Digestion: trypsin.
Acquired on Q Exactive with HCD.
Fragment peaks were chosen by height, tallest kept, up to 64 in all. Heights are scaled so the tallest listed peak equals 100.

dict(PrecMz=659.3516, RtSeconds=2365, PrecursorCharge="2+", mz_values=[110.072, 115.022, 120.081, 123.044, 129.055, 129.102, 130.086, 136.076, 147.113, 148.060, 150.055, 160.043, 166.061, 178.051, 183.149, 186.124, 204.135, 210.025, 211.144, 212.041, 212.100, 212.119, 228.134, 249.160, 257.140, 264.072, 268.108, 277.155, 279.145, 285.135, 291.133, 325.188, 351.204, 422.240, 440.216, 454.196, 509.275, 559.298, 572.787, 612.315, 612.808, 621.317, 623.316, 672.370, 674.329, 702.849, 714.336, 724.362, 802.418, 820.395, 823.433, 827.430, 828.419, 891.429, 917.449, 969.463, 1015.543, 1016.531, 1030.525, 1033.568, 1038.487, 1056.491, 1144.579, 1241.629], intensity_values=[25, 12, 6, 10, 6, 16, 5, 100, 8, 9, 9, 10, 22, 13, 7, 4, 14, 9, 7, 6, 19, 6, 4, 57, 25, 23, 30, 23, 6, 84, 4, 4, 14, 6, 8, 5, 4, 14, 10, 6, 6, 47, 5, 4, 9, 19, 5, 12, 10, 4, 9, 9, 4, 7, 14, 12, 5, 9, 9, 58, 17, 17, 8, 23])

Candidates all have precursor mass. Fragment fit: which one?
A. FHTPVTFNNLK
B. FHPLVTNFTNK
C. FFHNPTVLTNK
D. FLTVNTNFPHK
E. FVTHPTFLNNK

Chosen: B (FHPLVTNFTNK).

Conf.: 99%
Assignments: 110.07 imm(H), 120.08 imm(F), 129.10 y1-H2O, 130.09 y1-NH3, 147.11 y1, 257.14 a2, 285.14 b2, 509.28 y4, 623.32 y5, 672.37 PLVTNF internal, 724.36 y6, 823.43 y7, 1033.57 y9